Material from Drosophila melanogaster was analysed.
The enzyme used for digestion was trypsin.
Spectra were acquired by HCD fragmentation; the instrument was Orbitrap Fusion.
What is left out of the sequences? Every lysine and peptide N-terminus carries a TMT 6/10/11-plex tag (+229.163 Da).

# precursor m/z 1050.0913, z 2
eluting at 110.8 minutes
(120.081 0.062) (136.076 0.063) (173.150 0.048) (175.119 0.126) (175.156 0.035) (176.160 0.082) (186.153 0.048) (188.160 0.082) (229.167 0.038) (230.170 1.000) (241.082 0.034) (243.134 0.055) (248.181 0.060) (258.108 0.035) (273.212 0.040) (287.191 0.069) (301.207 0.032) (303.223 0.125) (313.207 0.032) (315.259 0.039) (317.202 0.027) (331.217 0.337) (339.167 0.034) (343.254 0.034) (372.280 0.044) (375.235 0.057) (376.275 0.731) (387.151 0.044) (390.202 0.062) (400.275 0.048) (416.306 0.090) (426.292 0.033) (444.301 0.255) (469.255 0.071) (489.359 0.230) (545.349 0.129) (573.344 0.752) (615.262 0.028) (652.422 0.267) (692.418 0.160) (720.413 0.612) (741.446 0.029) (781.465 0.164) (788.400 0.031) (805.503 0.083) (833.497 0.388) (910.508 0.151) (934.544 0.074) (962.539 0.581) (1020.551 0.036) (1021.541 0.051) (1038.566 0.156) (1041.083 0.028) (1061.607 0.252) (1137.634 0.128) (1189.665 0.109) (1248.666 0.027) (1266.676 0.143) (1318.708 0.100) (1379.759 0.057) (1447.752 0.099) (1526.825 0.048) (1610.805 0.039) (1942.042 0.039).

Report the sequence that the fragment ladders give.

From precursor m/z 1050.0913 and charge 2+, the neutral mass comes to 2098.168 Da.

Start at 19.018 (water plus a proton) and follow the y series from the C-terminus:
y1 376.275: +357.257 = K(+229.16)
y2 489.359: +113.084 = L/I
y3 652.422: +163.063 = Y
y4 781.465: +129.043 = E
y5 910.508: +129.043 = E
y6 1038.566: +128.058 = Q
y7 1137.634: +99.068 = V
y8 1266.676: +129.042 = E
y9 1379.759: +113.083 = L/I
y10 1526.825: +147.066 = F
Interval from the last y ion to the full peptide (MH+): 572.35 = an open gap

Stepping through the b ions from the N-terminus, beginning from a proton (1.007):
b1 331.217: +330.210 = T with the terminal +229.16
b2 444.301: +113.084 = L/I
b3 573.344: +129.043 = E
b4 720.413: +147.069 = F
b5 833.497: +113.084 = L/I
b6 962.539: +129.042 = E
b7 1061.607: +99.068 = V
b8 1189.665: +128.058 = Q
b9 1318.708: +129.043 = E
b10 1447.752: +129.044 = E
b11 1610.805: +163.053 = Y
What is left from the last b ion to MH+ less water: 470.36 = a gap consistent with K(+229.16) + L/I

Answer: the peptide is TLEFIEVQEEYIK, with calculated mass 2098.160 Da. The steps do not tell L from I, so the letters chosen there are not shown by the ladders.

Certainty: secure
Marked peaks:
376.275 → y1
489.359 → y2
652.422 → y3
781.465 → y4
910.508 → y5
1038.566 → y6
1137.634 → y7
1266.676 → y8
1379.759 → y9
1526.825 → y10
331.217 → b1
444.301 → b2
573.344 → b3
720.413 → b4
833.497 → b5
962.539 → b6
1061.607 → b7
1189.665 → b8
1318.708 → b9
1447.752 → b10
1610.805 → b11
1020.551 → y6-H2O
1021.541 → y6-NH3
1248.666 → y8-H2O
426.292 → b2-H2O
303.223 → a1
416.306 → a2
545.349 → a3
692.418 → a4
805.503 → a5
934.544 → a6
1041.083 → prec-H2O++
243.134 → int LE
258.108 → int QE
387.151 → int QEE
390.202 → int LEF
120.081 → imm(F)
136.076 → imm(Y)
230.170 → intact tag